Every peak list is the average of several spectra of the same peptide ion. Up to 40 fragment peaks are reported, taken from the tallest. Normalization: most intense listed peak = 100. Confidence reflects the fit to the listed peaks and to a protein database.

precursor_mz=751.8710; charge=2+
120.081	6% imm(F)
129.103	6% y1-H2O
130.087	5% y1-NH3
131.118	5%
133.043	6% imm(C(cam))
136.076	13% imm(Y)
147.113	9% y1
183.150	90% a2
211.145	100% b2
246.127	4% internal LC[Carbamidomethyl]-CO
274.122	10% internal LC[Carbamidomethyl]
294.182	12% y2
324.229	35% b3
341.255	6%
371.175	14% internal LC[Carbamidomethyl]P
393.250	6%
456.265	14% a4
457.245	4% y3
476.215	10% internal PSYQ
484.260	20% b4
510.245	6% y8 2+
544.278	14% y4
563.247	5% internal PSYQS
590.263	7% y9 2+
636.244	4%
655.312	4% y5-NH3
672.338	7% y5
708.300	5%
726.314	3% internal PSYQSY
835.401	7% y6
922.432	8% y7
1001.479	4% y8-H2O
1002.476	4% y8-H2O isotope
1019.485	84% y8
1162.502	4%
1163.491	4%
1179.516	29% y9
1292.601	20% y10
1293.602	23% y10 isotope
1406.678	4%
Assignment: PLLC[Carbamidomethyl]PSYQSYFK (confidence 99%)
Modifications: carbamidomethylation on C4
Elemental formula: C71H103N15O19S
Calculated monoisotopic mass: 1501.7275 Da
Share of listed intensity explained: 94%
Residues whose order the peaks leave open: P1-L2

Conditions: Biological source: Homo sapiens. MS2 fragmentation method: HCD.